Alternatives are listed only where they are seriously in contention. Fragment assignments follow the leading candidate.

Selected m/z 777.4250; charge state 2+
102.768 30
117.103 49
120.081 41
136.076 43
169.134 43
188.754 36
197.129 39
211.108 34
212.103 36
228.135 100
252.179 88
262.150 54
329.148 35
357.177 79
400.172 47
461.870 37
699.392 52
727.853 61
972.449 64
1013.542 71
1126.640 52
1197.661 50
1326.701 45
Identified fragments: 228.135 [b2], 252.179 [y2], 357.177 [b3], 1013.542 [y10], 699.392 [y7], 1126.640 [y11], 1197.661 [y12], 1326.701 [y13], 120.081 [immonium F], 329.148 [int QEA], 211.108 [b2-NH3]
What it could be:
1. VQEAINSLGGSVFPK[Label:13C(6)15N(2)] [90%]
Modifications: a heavy SILAC label on K15; Molecular formula: C63[13C]6H112N16[15N]2O22; Theoretical neutral mass: 1552.8341 Da; Mass error: +0.9 ppm; Matched intensity: 54%; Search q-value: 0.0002; Species: Homo sapiens

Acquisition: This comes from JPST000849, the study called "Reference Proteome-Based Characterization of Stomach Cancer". The biological material was derived from Homo sapiens. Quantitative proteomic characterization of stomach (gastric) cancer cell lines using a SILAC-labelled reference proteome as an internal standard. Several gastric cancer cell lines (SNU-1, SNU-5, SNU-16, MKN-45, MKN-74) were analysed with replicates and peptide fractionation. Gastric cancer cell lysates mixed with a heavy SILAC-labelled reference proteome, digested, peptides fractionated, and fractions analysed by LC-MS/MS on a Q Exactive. The sample: strain: SNU-1; material: cells; health: stomach cancer; fraction: fraction 7. Proteolysis was carried out with trypsin. The peptide ions were fragmented by HCD; the mass spectrometer was Q Exactive.